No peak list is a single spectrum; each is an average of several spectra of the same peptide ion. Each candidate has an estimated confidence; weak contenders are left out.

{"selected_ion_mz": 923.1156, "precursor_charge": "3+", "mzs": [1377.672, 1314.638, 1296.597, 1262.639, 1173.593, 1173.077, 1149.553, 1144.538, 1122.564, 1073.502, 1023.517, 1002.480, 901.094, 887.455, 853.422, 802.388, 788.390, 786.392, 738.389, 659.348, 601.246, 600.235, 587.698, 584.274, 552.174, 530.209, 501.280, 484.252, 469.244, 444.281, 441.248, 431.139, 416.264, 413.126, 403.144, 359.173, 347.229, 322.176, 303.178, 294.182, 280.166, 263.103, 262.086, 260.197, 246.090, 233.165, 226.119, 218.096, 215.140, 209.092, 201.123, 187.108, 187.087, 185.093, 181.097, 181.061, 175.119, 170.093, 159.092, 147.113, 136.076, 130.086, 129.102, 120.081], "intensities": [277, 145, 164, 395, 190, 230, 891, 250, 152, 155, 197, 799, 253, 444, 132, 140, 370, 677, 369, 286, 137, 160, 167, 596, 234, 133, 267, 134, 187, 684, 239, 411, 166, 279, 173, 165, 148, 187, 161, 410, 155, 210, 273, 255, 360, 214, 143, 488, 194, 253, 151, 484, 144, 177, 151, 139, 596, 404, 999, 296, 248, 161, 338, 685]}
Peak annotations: [(175.12, "y1"), (303.18, "y2"), (416.26, "y3"), (659.35, "y5"), (788.39, "y6"), (887.46, "y7"), (1002.48, "y8"), (1149.55, "y9"), (1262.64, "y10"), (1377.67, "y11"), (215.14, "a2"), (120.08, "imm F"), (136.08, "imm Y")]
What it could be:
- LEHY(triox)TGRQPIFDLFDVENEIQR (confidence 0.90)
Molecular formula: C122H183N33O41; Share of listed intensity explained: 29%; From protein: Ribonuclease G (rng, P0A9J0); Location: 257-278; Stretches of unproven order: L1-F11, N18-E19

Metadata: The sample was obtained from Escherichia coli. These are HCD spectra.